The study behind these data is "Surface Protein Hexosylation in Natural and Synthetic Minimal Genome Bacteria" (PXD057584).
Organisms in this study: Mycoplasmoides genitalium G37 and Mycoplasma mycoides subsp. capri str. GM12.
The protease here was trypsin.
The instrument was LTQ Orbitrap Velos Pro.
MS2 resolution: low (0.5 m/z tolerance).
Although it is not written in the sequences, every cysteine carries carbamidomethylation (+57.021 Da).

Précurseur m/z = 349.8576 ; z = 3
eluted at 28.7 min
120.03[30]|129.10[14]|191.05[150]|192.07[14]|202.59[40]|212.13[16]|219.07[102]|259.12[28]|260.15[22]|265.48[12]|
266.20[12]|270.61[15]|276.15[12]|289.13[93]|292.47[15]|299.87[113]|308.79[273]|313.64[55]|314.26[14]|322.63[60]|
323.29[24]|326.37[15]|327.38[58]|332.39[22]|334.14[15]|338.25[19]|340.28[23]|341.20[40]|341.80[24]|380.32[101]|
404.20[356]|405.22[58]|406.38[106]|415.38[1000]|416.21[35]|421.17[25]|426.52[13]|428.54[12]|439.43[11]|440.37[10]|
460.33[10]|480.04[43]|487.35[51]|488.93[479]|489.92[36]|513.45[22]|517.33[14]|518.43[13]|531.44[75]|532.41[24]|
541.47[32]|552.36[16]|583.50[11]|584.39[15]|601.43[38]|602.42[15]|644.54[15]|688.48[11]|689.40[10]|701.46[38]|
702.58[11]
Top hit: AFKPSIDNR
Confidence: secure
Formula: C46H74N14O14; Precursor mass error: +0.1 ppm; Intensity explained: 68%; Backbone bonds with an ion: 6 of 8; Protein match: Thymidine kinase (tdk, Q8VVL0); Precursor neutral mass: 1046.551 Da
Peak identities:
120.03[30] [imm. F]|129.10[14] [none]|191.05[150] [a2+]|192.07[14] [none]|202.59[40] [y3++]|212.13[16] [none]|219.07[102] [b2+]|259.12[28] [y4++]|260.15[22] [none]|265.48[12] [none]|
266.20[12] [none]|270.61[15] [none]|276.15[12] [none]|289.13[93] [y2+]|292.47[15] [none]|299.87[113] [none]|308.79[273] [none]|313.64[55] [none]|314.26[14] [none]|322.63[60] [b6++]|
323.29[24] [none]|326.37[15] [none]|327.38[58] [none]|332.39[22] [none]|334.14[15] [none]|338.25[19] [none]|340.28[23] [none]|341.20[40] [none]|341.80[24] [none]|380.32[101] [b7++]|
404.20[356] [y3+]|405.22[58] [y3+ iso1]|406.38[106] [y7-H2O++]|415.38[1000] [y7++]|416.21[35] [none]|421.17[25] [none]|426.52[13] [none]|428.54[12] [none]|439.43[11] [none]|440.37[10] [none]|
460.33[10] [none]|480.04[43] [none]|487.35[51] [none]|488.93[479] [y8++]|489.92[36] [none]|513.45[22] [none]|517.33[14] [none]|518.43[13] [none]|531.44[75] [b5+]|532.41[24] [b5+ iso1]|
541.47[32] [none]|552.36[16] [none]|583.50[11] [none]|584.39[15] [none]|601.43[38] [none]|602.42[15] [none]|644.54[15] [none]|688.48[11] [none]|689.40[10] [none]|701.46[38] [y6+]|
702.58[11] [y6+ iso1]